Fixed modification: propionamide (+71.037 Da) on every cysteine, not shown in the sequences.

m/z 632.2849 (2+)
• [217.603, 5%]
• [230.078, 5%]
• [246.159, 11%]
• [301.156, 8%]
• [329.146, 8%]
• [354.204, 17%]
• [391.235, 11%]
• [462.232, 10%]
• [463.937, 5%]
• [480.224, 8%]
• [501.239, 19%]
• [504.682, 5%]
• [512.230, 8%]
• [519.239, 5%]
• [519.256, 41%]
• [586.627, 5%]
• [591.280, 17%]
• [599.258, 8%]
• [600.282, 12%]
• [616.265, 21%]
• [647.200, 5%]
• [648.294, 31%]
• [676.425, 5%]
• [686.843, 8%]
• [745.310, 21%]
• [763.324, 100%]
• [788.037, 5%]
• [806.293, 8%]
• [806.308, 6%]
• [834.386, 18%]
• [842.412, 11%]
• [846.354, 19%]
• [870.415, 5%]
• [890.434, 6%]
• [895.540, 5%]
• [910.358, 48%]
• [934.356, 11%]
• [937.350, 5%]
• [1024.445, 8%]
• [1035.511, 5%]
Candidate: [Formyl]-LDLMDEGTDAR (good, 85%) or other (speculative, 15%)
Modified residues: formylation on the N-terminus
Chemical formula: C50H82N14O22S
Calculated monoisotopic mass: 1262.5449 Da
Precursor mass error: +8.2 ppm
Matched intensity: 46%
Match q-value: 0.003
Peak labels: 246.159 -> y2; 462.232 -> y4; 519.256 -> y5; 648.294 -> y6; 763.324 -> y7; 501.239 -> b4; 616.265 -> b5; 745.310 -> b6

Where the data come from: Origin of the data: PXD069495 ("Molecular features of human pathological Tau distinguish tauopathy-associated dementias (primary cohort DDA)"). Species: Homo sapiens. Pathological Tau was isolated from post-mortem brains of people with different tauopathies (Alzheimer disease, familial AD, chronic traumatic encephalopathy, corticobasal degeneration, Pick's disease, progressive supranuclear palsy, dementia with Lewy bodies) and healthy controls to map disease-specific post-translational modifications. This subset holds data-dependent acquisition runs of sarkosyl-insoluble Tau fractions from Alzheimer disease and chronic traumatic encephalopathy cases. The sample: material: cerebral cortex; clinical group: chronic traumatic encephalopathy; extract: sarkosyl-insoluble fraction. Cleaved with trypsin. Instrument | timsTOF Pro.